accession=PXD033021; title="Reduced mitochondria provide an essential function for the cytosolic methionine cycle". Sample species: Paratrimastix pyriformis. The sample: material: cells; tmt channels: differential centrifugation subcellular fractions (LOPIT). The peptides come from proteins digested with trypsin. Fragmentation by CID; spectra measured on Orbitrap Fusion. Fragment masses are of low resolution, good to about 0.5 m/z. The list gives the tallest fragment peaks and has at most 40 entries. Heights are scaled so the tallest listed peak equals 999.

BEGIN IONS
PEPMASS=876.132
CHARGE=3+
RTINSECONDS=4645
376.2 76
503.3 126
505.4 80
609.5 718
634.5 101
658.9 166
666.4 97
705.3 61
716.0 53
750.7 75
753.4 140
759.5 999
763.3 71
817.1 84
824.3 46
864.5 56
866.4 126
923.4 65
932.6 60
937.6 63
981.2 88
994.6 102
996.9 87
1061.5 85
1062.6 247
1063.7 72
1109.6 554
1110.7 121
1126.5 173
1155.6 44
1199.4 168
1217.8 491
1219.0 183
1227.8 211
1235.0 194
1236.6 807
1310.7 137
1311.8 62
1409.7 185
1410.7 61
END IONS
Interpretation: [+229.1629]-SGEYSLGADSNVPK[+229.1629]EEEK[+229.1629], near certain
PTMs: a TMT 6/10/11-plex tag on the N-terminus, a TMT 6/10/11-plex tag on K14 and a TMT 6/10/11-plex tag on K18
Elemental formula: C105[13C]12H187N24[15N]3O40
Matched intensity: 79%
Bonds covered: 15 of 17
Taxon: Paratrimastix pyriformis
Measured neutral mass: 2625.374 Da
Residues the ladder does not order: G2-E3, P13-K14
Ion assignments: 376.2 y1; 505.4 y2; 634.5 y3; 763.3 y4; 1217.8 y6; 609.5 y6 2+; 658.9 y7 2+; 716.0 y8 2+; 759.5 y9 2+; 817.1 y10 2+; 937.6 y13 2+; 981.2 y14 2+; 1062.6 y15 2+; 1155.6 y17 2+; 503.3 b3; 666.4 b4; 753.4 b5; 866.4 b6; 923.4 b7; 994.6 b8; 1109.6 b9; 1310.7 b11; 1409.7 b12; 705.3 b12 2+; 932.6 b14 2+; 996.9 b15 2+; 1061.5 b16 2+; 1126.5 b17 2+; 750.7 y9-H2O 2+; 1110.7 b9 13C; 1219.0 y6 13C; 1311.8 b11 13C; 1410.7 b12 13C